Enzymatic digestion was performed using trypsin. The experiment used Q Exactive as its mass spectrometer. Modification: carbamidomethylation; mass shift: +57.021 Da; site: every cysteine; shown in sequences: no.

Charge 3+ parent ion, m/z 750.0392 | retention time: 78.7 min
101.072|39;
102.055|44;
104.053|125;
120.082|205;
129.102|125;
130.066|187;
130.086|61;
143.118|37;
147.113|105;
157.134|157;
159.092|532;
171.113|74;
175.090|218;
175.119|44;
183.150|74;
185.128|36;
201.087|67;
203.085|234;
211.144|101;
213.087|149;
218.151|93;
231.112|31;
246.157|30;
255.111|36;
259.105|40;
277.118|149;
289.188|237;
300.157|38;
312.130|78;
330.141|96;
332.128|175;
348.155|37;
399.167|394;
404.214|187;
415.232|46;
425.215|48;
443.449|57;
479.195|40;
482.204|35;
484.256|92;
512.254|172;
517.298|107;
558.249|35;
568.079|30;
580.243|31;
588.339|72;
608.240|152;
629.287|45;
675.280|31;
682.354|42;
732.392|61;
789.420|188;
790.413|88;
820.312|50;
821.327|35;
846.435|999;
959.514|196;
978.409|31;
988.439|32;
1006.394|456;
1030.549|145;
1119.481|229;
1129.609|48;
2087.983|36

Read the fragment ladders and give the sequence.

The precursor has m/z 750.0392 and charge 3+, which gives a neutral mass of 2247.096 Da.

y series from the C-terminal end, starting value H2O + H+ (19.018):
y1 147.113: +128.095 = K
y2 218.151: +71.038 = A
y3 289.188: +71.037 = A
y4 404.214: +115.026 = D
y5 517.298: +113.084 = L/I
y6 588.339: +71.041 = A
y8 732.392: +144.053 = perhaps G + S (order unknown)
y9 789.420: +57.028 = G
y10 846.435: +57.015 = G
y11 959.514: +113.079 = L/I
y12 1030.549: +71.035 = A
y13 1129.609: +99.060 = V
How far from the last y ion to MH+? 1118.49 = a stretch that the mass alone does not identify

b-ion ladder, read starting at the N-terminus, from a single proton (1.007):
b2 203.085: +202.078 = perhaps A + M, or D + S, or T + T (order unknown)
b3 332.128: +129.043 = E
b4 479.195: +147.067 = F
b5 608.240: +129.045 = E
b7 820.312: +212.072 = perhaps D + P (order unknown)
b8 1006.394: +186.082 = W
b9 1119.481: +113.087 = L/I

Partial sequence: <gap 202.078>EFE<gap 212.072>WLVALGG<gap 144.053>ALDAAK. Any L could be I.

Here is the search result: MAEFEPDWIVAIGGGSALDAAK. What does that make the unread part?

202.078: MA, 202.078 by calculation
212.072: PD, 212.080 by calculation
144.053: GS, 144.053 by calculation
Calculated mass 2247.088 Da; observed 2247.096 Da.

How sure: 99%
Explained peaks: [(846.435, "y10+"), (159.092, "immonium W"), (1006.394, "b8+"), (399.167, "internal PDW"), (289.188, "y3+"), (203.085, "b2+"), (1119.481, "b9+"), (175.090, "a2+"), (120.082, "immonium F"), (959.514, "y11+"), (789.420, "y9+"), (404.214, "y4+"), (332.128, "b3+"), (512.254, "internal PDWI"), (157.134, "internal AI-CO"), (608.240, "b5+"), (213.087, "internal PD"), (277.118, "internal EF"), (1030.549, "y12+"), (104.053, "immonium M"), (129.102, "y1-H2O+"), (517.298, "y5+"), (147.113, "y1+"), (218.151, "y2+"), (171.113, "internal VA"), (588.339, "y6+"), (201.087, "internal AE"), (732.392, "y8+"), (130.086, "y1-NH3+"), (820.312, "b7+"), (1129.609, "y13+"), (102.055, "immonium E"), (682.354, "internal PDWIVA"), (479.195, "b4+"), (259.105, "internal GGGS"), (300.157, "internal ALD"), (348.155, "internal AEF"), (143.118, "internal VA-CO"), (185.128, "internal AI"), (580.243, "a5+"), (978.409, "a8+")]